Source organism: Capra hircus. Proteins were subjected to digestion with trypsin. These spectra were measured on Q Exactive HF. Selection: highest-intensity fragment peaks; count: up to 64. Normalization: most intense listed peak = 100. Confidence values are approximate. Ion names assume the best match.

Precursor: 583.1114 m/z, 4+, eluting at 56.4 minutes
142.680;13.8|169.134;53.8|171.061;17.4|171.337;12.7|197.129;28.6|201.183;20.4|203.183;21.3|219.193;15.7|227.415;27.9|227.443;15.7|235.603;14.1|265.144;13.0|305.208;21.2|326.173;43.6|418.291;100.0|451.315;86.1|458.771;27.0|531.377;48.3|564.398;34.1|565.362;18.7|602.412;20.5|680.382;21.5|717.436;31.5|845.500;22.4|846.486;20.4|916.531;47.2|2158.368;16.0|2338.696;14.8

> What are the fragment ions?
y1+ = 451.315 | y2+ = 564.398 | b1+ = 418.291 | b2+ = 531.377 | b3+ = 602.412 | b4+ = 717.436 | b5+ = 845.500 | b6+ = 916.531 | whole tag = 305.208

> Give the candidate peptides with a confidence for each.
{"[+304.2054]-IIADQAIAAGVPVEIIK[+304.2054]": "almost certain"}

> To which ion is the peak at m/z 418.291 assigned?
That peak, m/z 418.291, is b1+: the first residue (I), charge 1+.

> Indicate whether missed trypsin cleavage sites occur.
It has none.

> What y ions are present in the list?
y1 and y2.